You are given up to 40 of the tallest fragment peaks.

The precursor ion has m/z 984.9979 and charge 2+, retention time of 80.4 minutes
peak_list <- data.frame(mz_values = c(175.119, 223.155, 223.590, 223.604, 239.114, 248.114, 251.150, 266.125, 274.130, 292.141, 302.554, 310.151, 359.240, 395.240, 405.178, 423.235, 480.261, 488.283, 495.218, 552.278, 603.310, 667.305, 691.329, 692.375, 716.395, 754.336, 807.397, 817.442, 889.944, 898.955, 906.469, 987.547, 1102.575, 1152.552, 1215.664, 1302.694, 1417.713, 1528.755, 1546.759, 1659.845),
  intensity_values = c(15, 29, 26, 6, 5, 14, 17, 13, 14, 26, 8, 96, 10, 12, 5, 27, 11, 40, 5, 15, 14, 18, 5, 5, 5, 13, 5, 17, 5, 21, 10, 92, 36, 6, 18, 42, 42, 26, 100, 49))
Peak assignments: y14+ 1546.759 | b3+ 310.151 | y9+ 987.547 | y15+ 1659.845 | y12+ 1302.694 | y13+ 1417.713 | y4+ 488.283 | y10+ 1102.575 | int(HI-CO) 223.155 | b4+ 423.235 | y14-H2O+ 1528.755 | b3-H2O+ 292.141 | y16++ 898.955 | b6+ 667.305 | y11+ 1215.664 | int(HI) 251.150 | y7+ 817.442 | b5+ 552.278 | y1+ 175.119 | y5+ 603.310 | b7+ 754.336 | a4+ 395.240 | y3+ 359.240 | b11+ 1152.552 | y16-H2O++ 889.944 | int(TH) 239.114 | y6+ 716.395 | int(HIED) 495.218
Top hit: ATHIEDSLDGLTIDEAIR [very high]
Modifications: none
Chemical formula: C83H137N23O32
Theoretical neutral mass: 1967.9800 Da
Precursor mass error: +0.6 ppm
Bonds covered: 14 of 17
Organism: Cajanus cajan
Stretches of unproven order: A1-T2, G10-L11, A16-I17

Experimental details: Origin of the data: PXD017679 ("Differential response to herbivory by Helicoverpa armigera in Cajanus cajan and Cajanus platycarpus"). Sample from Cajanus cajan. Sample details: material: leaf. The proteins were cleaved with trypsin. Instrument: Q Exactive HF.